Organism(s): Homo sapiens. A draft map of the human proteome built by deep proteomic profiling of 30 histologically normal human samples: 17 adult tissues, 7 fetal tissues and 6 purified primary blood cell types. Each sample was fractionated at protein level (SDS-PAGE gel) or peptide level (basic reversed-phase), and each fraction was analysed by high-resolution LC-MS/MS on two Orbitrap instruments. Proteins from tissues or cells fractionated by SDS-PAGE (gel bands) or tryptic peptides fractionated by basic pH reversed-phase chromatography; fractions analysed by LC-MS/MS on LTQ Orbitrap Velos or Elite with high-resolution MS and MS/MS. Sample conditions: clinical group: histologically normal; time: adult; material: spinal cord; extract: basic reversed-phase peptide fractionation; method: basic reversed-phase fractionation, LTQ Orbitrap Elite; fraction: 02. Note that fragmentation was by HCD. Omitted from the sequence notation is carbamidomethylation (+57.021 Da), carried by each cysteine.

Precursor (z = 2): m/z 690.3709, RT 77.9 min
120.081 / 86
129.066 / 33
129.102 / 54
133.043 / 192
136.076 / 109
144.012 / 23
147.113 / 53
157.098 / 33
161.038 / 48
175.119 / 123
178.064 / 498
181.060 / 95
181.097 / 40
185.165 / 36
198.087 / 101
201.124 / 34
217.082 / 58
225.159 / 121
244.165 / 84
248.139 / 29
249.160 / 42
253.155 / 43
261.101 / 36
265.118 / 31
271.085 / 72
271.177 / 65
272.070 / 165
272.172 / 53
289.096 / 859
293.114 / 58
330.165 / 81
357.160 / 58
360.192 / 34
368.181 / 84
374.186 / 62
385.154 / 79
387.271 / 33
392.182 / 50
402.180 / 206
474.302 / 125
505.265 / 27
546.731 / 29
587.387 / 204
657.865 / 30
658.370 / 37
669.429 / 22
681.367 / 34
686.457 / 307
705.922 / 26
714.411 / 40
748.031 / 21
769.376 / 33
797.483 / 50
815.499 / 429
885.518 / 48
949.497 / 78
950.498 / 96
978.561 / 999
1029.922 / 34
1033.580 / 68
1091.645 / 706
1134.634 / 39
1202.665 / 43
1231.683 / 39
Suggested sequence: CQIYEVLSVIR (0.99)
PTMs: only the fixed ones | Mass error: -0.5 ppm | Cleavages seen: 8 of 10 | Species: Homo sapiens | Neutral mass: 1378.727 Da
Fragment ions:
120.081 / 86 (?)
129.066 / 33 (?)
129.102 / 54 (?)
133.043 / 192 (a1)
136.076 / 109 (immonium Y)
144.012 / 23 (?)
147.113 / 53 (?)
157.098 / 33 (?)
161.038 / 48 (?)
175.119 / 123 (y1)
178.064 / 498 (?)
181.060 / 95 (?)
181.097 / 40 (?)
185.165 / 36 (?)
198.087 / 101 (?)
201.124 / 34 (int(LS))
217.082 / 58 (?)
225.159 / 121 (?)
244.165 / 84 (?)
248.139 / 29 (?)
249.160 / 42 (?)
253.155 / 43 (?)
261.101 / 36 (a2)
265.118 / 31 (int(YE-CO))
271.085 / 72 (b2-H2O)
271.177 / 65 (y2-NH3)
272.070 / 165 (b2-NH3)
272.172 / 53 (?)
289.096 / 859 (b2)
293.114 / 58 (int(YE))
330.165 / 81 (?)
357.160 / 58 (?)
360.192 / 34 (?)
368.181 / 84 (?)
374.186 / 62 (a3)
385.154 / 79 (b3-NH3)
387.271 / 33 (y3)
392.182 / 50 (int(YEV))
402.180 / 206 (b3)
474.302 / 125 (y4)
505.265 / 27 (int(IYEV))
546.731 / 29 (?)
587.387 / 204 (y5)
657.865 / 30 (?)
658.370 / 37 (?)
669.429 / 22 (y6-NH3)
681.367 / 34 (p-H2O^2)
686.457 / 307 (y6)
705.922 / 26 (?)
714.411 / 40 (?)
748.031 / 21 (?)
769.376 / 33 (?)
797.483 / 50 (y7-H2O)
815.499 / 429 (y7)
885.518 / 48 (?)
949.497 / 78 (?)
950.498 / 96 (?)
978.561 / 999 (y8)
1029.922 / 34 (?)
1033.580 / 68 (?)
1091.645 / 706 (y9)
1134.634 / 39 (?)
1202.665 / 43 (?)
1231.683 / 39 (?)